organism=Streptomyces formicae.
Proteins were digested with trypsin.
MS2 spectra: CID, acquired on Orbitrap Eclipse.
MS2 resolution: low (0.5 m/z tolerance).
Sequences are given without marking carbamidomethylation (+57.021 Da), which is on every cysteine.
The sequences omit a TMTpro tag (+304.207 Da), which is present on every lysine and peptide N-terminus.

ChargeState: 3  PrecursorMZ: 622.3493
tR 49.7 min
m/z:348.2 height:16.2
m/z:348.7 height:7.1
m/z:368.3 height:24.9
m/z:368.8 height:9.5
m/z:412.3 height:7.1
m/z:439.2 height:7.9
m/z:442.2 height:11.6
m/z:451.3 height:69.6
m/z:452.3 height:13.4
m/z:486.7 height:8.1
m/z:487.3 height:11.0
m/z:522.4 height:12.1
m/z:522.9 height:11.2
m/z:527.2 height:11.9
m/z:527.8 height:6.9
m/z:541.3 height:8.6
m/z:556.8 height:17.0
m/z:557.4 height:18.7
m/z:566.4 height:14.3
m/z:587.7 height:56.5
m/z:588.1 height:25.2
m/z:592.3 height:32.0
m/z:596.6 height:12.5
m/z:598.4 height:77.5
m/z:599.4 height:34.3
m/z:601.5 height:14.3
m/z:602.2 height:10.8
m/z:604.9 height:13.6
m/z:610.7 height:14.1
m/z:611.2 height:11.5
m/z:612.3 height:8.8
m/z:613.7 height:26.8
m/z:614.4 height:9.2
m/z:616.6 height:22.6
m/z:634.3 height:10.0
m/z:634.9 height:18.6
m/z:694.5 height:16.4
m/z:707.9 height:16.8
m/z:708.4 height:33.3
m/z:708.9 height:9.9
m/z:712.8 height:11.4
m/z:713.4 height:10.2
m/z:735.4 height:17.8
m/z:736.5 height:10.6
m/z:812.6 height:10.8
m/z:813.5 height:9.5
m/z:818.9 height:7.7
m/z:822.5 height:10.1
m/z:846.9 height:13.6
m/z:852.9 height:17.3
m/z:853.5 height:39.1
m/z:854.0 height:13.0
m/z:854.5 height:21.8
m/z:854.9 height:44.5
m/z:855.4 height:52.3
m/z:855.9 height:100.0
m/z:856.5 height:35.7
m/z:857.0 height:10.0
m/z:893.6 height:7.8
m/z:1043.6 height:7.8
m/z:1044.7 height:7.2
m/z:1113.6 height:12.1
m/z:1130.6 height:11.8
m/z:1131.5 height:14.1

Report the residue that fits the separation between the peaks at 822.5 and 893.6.
The gap equals 71.1 and corresponds to alanine (A), which has a residue mass of 71.0.

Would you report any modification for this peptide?
Modifications to report: none.

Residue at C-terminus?
Lysine, K.

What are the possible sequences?
HVATVCASHFK (99%)

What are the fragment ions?
y_2 (598.4), y_1 (451.3), y_2 M+1 (599.4), b_10²⁺ (708.4), y_3²⁺ (368.3), precursor-H2O³⁺ (616.6), y_3 (735.4), y_1 M+1 (452.3), b_7²⁺ (522.4), y_6²⁺ (527.2), b_8 (1130.6), b_1 (442.2), y_10²⁺ (712.8), b_6²⁺ (487.3), b_5 (812.6), y_3 M+1 (736.5), b_4 (713.4), y_4 (822.5), b_9²⁺ (634.3), b_2 (541.3), y_5 (893.6), b_7 (1043.6)

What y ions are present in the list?
y1, y2, y3, y4, y5, y6 and y10.

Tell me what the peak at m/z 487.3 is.
m/z 487.3: b_6²⁺, the first 6 residues (HVATVC), charge 2+.

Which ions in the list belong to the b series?
b1, b2, b4, b5, b6, b7, b8, b9 and b10.

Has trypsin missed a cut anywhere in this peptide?
No missed sites.